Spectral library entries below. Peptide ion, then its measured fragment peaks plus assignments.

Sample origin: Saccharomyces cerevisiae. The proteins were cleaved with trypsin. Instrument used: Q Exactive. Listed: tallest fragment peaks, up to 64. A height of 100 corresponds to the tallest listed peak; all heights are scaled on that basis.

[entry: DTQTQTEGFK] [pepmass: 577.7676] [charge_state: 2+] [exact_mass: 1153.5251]
质荷比	相对强度	归属
84.045	72	Imm-E-H2O
84.081	50	Imm-K-NH3
86.097	58
88.040	15	a1
101.071	93	Imm-Q
102.055	10	Imm-E
110.071	13
129.065	13
129.102	82	y1-H2O
130.086	28	y1-NH3
136.075	30
140.070	9
144.065	55
147.112	53	y1
153.066	8
154.655	7
171.076	9
175.119	44
185.091	12
189.087	74	a2
195.076	27
199.071	68	b2-H2O
212.102	12
213.086	14
215.138	14
216.097	12
217.080	29	b2
230.113	10
240.096	40
241.056	7
244.164	10
245.076	8
257.123	8
294.180	11	y2
303.175	8
312.176	9
327.127	10	b3-H2O
351.200	53	y3
355.068	9
368.155	33
440.234	29
442.189	8
443.700	8
452.216	8
460.725	13	y8-H2O(2+)
480.245	14	y4
496.215	8
499.212	9
511.269	39
581.290	59	y5
658.334	45
692.321	14	y6-NH3
709.350	37	y6
786.394	14
810.395	100	y7
904.420	8
921.426	26	y8-NH3
938.460	23	y8
How sure: 0.99

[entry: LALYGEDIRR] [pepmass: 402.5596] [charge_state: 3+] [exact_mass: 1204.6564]
质荷比	相对强度	归属
84.045	8	Imm-E-H2O
84.081	13
86.097	100	Imm-L/I
101.071	5
102.055	6	Imm-E
105.066	2
110.071	10
112.087	4	Imm-R-NH3
120.081	23
129.102	13
130.086	4
136.075	19	Imm-Y
143.118	2
145.097	6
147.112	5
154.086	2
157.133	23	a2
158.092	5	y1-NH3
159.113	5
173.091	5
173.128	2
175.118	31	y1
185.128	12	b2
199.180	8
201.066	3
201.123	3
208.616	3
222.655	9	y3(2+)
228.133	3
249.159	7
251.149	2
254.157	4
258.089	4
274.186	11
280.168	3	y4(2+)
283.115	3
288.202	2
302.098	3	GED internal
349.180	2
353.228	5
354.056	2
368.194	3
370.221	3
373.199	6	y6(2+)
385.219	8	DIR internal
387.270	4
416.224	12
444.304	4	y3
446.218	3	y7-NH3(2+)
454.731	18	y7(2+)
475.238	2
482.271	3
486.291	4
511.273	21	y8(2+)
518.313	7
546.791	20	y9(2+)
577.297	8
586.328	3
618.340	2
668.338	3
690.380	5
728.365	7	y6-NH3
745.392	3	y6
891.425	3	y7-NH3
How sure: 0.99